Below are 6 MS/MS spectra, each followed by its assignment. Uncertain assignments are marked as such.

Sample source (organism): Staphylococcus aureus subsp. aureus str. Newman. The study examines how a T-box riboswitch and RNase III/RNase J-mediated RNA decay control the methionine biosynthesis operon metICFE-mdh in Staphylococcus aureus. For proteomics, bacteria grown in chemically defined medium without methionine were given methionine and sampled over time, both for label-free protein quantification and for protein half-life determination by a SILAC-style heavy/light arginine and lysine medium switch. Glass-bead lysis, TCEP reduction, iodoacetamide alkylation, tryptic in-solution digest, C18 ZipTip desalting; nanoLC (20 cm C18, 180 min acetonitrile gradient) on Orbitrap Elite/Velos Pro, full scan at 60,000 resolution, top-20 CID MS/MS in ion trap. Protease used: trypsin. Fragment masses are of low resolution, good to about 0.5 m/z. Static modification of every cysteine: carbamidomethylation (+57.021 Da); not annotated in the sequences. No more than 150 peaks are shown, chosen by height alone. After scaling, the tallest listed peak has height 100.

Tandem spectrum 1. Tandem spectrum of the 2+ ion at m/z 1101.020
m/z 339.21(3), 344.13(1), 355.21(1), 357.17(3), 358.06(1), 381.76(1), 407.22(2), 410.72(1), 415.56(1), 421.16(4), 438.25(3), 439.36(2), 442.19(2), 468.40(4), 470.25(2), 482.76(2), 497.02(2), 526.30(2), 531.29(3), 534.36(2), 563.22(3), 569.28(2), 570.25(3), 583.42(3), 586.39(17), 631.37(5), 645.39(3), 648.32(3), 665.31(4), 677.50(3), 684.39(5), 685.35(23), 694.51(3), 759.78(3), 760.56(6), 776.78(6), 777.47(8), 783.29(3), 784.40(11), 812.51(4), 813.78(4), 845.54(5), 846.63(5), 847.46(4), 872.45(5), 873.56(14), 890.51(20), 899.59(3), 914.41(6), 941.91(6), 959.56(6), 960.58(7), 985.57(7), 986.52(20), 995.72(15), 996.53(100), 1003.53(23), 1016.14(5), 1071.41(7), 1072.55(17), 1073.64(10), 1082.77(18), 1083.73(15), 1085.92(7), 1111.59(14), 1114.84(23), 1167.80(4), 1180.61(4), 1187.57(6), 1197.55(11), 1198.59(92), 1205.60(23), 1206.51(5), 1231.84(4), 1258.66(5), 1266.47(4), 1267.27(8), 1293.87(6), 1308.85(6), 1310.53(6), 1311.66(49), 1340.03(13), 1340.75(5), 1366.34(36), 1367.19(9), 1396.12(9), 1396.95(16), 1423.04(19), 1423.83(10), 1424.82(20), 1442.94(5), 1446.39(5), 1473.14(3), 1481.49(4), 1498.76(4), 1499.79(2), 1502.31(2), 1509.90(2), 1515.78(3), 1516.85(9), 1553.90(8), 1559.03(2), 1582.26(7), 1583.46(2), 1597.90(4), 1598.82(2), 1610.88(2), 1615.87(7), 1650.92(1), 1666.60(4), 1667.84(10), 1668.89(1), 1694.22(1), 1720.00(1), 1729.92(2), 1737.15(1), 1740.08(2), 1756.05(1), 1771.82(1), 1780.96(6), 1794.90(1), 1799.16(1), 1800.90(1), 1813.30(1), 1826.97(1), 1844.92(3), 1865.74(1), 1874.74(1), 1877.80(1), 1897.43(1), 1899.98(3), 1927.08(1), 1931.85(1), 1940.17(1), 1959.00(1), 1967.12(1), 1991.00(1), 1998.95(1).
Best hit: YEQLNELLSDPDVVNDSDK[Label:13C(6)15N(2)], 0.99
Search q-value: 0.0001
Observed mass: 2200.025 Da
Fragment annotation: y3-H2O (339.21), y3 (357.17), y3 iso1 (358.06), b3 (421.16), b4 (534.36), y5-NH3 (569.28), y5 (586.39), b5-NH3 (631.37), b5 (648.32), y6 (685.35), b6 or y14++ (777.47), y7 (784.40), b7-H2O (872.45), b7-NH3 (873.56), b7 (890.51), y8 (899.59), b8-H2O (985.57), b8-NH3 (986.52), y9 (996.53), b8 (1003.53), b9-H2O (1072.55), b9-H2O iso1 (1073.64), y10 (1111.59), y11-H2O (1180.61), b10-H2O (1187.57), y11 (1198.59), b10 (1205.60), b10 iso1 (1206.51), y12 (1311.66), y13 (1424.82), b13-H2O (1498.76), b13 (1516.85), y14 (1553.90), b14-H2O (1597.90), b14 (1615.87), y15 (1667.84), y15 iso1 (1668.89), b15 (1729.92), y16 (1780.96), b16 (1844.92)

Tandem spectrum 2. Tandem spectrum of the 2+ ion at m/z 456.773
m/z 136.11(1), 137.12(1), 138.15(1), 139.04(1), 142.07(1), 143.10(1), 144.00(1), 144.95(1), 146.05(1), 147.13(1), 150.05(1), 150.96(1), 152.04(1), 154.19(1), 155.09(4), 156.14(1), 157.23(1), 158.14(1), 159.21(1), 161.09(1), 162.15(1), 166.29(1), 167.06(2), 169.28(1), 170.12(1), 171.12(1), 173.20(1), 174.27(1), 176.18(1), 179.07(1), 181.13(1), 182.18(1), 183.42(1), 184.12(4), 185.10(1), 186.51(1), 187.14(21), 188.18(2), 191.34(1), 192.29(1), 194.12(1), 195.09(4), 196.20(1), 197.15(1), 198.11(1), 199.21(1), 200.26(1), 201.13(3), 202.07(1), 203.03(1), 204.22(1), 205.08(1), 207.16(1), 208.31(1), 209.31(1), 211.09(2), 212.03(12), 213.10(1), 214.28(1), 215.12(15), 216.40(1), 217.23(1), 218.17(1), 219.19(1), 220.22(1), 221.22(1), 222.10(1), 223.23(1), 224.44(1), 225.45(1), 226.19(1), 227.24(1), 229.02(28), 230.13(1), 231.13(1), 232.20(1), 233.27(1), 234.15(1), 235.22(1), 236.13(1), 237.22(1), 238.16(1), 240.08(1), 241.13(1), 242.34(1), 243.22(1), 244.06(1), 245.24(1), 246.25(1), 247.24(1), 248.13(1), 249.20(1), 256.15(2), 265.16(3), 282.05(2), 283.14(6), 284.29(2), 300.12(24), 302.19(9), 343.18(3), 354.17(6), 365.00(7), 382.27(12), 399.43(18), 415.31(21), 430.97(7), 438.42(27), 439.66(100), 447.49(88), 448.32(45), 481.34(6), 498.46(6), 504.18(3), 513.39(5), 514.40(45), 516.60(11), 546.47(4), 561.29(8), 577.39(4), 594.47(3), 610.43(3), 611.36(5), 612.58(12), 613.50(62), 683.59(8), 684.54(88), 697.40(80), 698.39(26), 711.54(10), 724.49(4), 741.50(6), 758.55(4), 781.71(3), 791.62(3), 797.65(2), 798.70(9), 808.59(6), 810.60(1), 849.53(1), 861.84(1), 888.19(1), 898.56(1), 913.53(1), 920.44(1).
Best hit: NNAVVLFK[Label:13C(6)15N(2)], 0.99
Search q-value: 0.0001
Observed mass: 911.531 Da
Fragment annotation: y1 (155.09), a2 (201.13), b2-NH3 (212.03), b2 (229.02), b3-H2O (282.05), b3-NH3 (283.14), b3 (300.12), y2 (302.19), b4-NH3 (382.27), b4 (399.43), y3 (415.31), p-H2O++ (447.49), b5-NH3 (481.34), b5 (498.46), y4 (514.40), b6-NH3 (594.47), b6 (611.36), y5 (613.50), y6 (684.54), b7-NH3 (741.50), b7 (758.55), y7 (798.70)

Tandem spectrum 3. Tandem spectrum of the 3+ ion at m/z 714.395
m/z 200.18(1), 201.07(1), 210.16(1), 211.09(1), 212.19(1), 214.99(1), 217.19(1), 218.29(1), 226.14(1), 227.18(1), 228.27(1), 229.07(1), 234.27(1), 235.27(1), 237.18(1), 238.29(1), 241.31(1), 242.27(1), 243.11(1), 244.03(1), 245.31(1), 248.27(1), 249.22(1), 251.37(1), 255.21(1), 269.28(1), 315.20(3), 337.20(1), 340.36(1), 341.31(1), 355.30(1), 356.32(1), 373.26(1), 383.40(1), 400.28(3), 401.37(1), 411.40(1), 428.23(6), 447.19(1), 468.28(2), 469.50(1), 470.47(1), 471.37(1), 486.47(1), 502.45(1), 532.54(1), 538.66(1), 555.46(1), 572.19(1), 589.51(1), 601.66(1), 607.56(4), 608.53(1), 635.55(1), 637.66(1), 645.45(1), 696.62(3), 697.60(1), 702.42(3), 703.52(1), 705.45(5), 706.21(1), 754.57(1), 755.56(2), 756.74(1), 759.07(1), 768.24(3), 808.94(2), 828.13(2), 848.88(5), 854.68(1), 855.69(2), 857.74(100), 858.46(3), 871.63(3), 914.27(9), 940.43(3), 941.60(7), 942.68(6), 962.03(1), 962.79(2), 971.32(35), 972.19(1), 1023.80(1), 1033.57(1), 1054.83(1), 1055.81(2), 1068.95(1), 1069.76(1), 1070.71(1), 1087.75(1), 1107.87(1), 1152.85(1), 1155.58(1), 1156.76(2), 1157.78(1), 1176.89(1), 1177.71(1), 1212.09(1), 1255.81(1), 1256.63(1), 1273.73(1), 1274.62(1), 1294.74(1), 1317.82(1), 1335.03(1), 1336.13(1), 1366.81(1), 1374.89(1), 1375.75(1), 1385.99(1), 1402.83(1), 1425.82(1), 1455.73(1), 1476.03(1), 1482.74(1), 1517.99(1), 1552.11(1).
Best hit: SLNIPTIIHESDLTPGLANK[Label:13C(6)15N(2)], 0.90
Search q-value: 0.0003
Observed mass: 2140.163 Da
Fragment annotation: b3 (315.20), a4 (400.28), b4 (428.23), y6 (607.56), y6 iso1 (608.53), b14++ (768.24), y16++ (857.74), y17++ (914.27), y18++ (971.32)

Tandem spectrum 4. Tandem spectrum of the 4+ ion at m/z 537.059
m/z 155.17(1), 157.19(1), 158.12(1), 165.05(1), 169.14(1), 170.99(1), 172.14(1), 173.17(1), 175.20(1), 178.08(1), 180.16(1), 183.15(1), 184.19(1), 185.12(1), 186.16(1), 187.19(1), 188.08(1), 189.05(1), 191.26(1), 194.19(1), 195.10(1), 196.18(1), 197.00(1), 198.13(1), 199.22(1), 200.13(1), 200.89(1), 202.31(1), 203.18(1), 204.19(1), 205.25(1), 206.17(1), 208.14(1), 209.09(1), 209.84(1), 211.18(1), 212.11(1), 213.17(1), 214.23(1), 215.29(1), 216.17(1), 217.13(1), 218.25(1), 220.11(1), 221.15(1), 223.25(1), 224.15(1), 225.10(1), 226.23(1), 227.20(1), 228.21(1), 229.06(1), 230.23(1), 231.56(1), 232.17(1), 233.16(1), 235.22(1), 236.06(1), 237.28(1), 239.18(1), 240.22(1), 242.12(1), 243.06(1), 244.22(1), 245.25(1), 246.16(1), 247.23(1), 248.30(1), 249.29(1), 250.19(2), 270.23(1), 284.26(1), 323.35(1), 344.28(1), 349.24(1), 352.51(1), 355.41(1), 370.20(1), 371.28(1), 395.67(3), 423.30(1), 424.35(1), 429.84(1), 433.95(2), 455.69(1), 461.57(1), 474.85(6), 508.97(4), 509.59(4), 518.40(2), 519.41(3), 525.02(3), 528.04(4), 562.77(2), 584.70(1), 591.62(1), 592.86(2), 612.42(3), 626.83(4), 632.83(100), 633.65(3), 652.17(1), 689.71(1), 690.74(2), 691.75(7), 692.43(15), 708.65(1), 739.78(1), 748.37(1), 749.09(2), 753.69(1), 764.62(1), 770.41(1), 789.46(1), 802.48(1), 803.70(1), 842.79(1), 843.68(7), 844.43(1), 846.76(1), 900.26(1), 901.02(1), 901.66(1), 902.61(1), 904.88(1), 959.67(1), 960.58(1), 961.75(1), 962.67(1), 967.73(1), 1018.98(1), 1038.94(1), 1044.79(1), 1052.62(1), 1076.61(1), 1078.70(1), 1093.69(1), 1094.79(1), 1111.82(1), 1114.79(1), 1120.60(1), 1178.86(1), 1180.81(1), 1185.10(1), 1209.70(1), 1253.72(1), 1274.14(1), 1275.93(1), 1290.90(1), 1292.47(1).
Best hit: no peptide assigned
Observed mass: 2144.207 Da

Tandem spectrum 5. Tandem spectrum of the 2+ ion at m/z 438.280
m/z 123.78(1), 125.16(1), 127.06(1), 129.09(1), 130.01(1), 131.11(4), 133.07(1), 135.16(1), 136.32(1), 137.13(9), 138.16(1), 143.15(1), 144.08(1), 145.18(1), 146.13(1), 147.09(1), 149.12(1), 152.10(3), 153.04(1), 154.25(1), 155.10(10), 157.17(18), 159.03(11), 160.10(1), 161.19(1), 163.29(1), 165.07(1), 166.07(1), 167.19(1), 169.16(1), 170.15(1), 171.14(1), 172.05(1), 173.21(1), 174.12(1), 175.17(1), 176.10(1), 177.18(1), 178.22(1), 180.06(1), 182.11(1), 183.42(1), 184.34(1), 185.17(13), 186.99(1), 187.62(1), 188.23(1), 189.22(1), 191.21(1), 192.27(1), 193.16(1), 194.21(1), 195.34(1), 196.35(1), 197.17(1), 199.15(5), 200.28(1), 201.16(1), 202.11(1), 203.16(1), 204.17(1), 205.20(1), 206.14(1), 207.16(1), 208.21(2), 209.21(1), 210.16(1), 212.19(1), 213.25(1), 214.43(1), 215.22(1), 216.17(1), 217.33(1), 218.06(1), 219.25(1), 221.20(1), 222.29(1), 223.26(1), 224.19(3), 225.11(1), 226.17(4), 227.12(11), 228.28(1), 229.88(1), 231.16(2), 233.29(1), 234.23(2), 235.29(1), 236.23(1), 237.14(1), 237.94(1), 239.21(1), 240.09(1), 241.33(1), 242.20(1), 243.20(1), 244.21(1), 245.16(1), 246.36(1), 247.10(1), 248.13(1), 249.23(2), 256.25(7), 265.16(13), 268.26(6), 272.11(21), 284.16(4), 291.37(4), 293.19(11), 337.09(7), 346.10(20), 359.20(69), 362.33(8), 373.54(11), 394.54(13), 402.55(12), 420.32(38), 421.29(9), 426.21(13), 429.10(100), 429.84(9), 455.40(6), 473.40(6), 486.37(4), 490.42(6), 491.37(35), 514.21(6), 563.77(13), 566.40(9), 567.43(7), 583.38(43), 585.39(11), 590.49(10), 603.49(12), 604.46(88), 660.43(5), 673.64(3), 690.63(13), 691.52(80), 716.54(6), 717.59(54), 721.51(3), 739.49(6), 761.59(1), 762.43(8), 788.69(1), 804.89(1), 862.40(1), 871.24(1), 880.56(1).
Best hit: SAIIEAK[Label:13C(6)15N(2)]K[Label:13C(6)15N(2)], 0.99
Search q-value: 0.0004
Observed mass: 874.545 Da
Fragment annotation: a2 (131.11), y1-H2O (137.13), y1 (155.10), b2 (159.03), b3 (272.11), y2 (291.37), y6++ (359.20), y3 (362.33), p-H2O++ (429.10), y4-H2O (473.40), a5 (486.37), y4 (491.37), b5 (514.21), b6 (585.39), y5 (604.46), y6 (717.59), b7 (721.51)

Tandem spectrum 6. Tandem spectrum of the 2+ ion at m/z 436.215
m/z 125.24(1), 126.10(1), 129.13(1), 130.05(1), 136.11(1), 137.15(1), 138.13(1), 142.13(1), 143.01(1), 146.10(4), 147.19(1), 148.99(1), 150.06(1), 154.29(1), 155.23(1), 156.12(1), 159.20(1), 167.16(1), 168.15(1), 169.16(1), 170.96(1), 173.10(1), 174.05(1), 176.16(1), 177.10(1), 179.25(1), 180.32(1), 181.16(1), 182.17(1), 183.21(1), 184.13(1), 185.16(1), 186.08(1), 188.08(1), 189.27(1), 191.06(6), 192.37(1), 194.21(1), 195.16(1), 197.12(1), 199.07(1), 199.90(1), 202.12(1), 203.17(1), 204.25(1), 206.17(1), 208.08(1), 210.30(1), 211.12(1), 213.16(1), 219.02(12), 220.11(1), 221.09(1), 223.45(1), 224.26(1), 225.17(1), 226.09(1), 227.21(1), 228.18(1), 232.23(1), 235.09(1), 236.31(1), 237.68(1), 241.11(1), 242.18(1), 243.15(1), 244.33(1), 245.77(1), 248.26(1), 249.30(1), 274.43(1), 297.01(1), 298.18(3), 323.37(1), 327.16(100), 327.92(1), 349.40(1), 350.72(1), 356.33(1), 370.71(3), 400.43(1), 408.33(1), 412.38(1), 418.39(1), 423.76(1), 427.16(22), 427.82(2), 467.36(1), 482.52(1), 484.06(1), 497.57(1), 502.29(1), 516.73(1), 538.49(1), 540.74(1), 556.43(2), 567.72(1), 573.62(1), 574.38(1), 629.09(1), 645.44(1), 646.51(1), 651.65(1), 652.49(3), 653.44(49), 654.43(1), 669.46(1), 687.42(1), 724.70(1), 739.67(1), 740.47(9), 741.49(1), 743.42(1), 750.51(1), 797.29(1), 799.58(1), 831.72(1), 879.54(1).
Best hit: MSPEELR[Label:13C(6)15N(4)], 0.95 / MSPEEIR[Label:13C(6)15N(4)], 0.05
Observed mass: 870.415 Da
Fragment annotation for the first candidate: a2 (191.06), b2 (219.02), y5++ (327.16), y6++ (370.71), y5 (653.44), y5 iso1 (654.43), y6 (740.47), y6 iso1 (741.49)